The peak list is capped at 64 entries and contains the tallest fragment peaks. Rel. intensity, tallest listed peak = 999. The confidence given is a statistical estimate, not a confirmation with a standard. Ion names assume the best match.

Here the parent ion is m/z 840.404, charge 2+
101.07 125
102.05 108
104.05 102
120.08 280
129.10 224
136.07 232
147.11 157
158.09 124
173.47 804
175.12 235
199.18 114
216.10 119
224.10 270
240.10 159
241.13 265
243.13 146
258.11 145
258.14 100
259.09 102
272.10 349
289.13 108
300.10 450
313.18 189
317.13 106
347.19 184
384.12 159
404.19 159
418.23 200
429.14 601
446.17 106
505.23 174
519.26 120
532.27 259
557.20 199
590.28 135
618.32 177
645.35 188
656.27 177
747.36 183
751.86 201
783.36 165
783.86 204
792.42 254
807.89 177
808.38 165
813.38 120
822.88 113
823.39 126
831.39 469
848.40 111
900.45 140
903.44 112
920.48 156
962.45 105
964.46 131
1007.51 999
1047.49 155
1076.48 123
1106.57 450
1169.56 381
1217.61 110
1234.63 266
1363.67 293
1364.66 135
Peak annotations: y1 at 147.11, y3 at 347.19, y4 at 418.23, y5 at 532.27, y6 at 645.35, y7 at 792.42, y8 at 920.48, y9 at 1007.51, y10 at 1106.57, y11 at 1234.63, y12 at 1363.67, b2 at 317.13, b3 at 446.17, y1-H2O at 129.10, y2-H2O at 258.14, y11-NH3 at 1217.61, b2-NH3 at 300.10, b3-NH3 at 429.14, b4-NH3 at 557.20, a1 at 101.07, a2 at 289.13, prec-H2O++ at 831.39, SQ internal at 216.10, EQ-H2O internal at 240.10, EQ internal at 258.11, imm E at 102.05, imm M at 104.05, imm F at 120.08
Match: QM[+57.0215]EQVSQFLNAAEK
Assignment confidence: weak, 50%
Could also be: [+57.0215]-QMEQVSQFLNAAEK - very weak, 15%

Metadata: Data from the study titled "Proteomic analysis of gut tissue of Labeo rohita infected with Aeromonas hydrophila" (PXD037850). Biological source: Labeo rohita. Experimental condition: material: intestine tissue; treatment: vehicle (PBS injection); time: 48 hours post infection. The protein sample was treated with trypsin for digestion. Instrument: Orbitrap Fusion (fragmentation by HCD).